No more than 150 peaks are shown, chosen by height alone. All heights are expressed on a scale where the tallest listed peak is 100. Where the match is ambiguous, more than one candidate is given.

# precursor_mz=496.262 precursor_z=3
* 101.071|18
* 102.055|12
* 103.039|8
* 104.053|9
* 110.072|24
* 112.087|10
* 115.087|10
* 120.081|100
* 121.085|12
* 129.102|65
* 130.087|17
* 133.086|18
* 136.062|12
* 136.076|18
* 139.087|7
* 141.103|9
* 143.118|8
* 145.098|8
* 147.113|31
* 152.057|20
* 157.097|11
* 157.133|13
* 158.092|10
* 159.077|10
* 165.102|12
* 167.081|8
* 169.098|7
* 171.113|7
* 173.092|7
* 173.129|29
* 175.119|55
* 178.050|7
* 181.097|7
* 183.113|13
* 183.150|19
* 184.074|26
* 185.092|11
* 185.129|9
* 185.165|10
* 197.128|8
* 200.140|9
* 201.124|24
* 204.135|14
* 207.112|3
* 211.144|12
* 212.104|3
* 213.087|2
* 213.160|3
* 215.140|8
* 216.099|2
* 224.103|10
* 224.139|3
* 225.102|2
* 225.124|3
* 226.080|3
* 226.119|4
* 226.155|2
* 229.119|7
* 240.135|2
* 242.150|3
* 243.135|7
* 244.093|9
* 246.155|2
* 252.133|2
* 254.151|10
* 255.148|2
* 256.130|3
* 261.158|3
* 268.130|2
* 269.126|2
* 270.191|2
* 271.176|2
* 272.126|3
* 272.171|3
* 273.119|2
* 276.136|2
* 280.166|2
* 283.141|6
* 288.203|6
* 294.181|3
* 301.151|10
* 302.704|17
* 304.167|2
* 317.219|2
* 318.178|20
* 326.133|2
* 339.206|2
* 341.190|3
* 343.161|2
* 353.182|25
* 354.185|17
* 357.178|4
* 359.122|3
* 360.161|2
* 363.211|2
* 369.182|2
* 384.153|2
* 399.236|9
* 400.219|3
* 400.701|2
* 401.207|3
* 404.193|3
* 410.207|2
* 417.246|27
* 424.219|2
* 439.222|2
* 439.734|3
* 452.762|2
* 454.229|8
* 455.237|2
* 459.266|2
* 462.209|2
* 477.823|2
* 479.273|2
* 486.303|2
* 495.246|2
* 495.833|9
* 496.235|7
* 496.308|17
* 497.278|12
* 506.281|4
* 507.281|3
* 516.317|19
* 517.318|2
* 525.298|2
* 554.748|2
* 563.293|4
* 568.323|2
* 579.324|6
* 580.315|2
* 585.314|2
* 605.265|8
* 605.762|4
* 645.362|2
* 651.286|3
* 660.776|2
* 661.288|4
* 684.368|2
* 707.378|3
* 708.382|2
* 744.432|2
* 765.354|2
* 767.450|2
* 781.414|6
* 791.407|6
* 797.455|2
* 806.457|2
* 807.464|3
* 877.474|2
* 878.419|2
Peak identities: 147.113 y1 +K | 204.135 y2 +G | 318.178 y3 +N | 417.246 y4 +V | 516.317 y5 +V | 744.432 y7 +DL | 159.077 b2 +GT | 401.207 b4 +IE | 129.102 y1-H2O | 130.087 y1-NH3 | 301.151 y3-NH3 | 400.219 y4-NH3 | 797.455 y8-H2O | 399.236 y8-H2O++ | 254.151 b3-H2O | 102.055 immonium E | 517.318 y5 13C
Candidates: {"GTIEVDGADLVVNGK": 0.99}
Mods: none
Explained intensity: 21%
Protein: Glyceraldehyde-3-phosphate dehydrogenase (gpd-1, P54118)
Protein positions: 57-71
Neutral mass: 1485.764 Da
Residues whose order the peaks leave open: G1-T2, I3-E4, V5-A8, D9-L10

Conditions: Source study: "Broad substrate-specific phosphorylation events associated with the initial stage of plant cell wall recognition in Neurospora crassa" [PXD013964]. This one is from Neurospora crassa. Digested with trypsin. Tandem mass spectra were obtained on Q Exactive.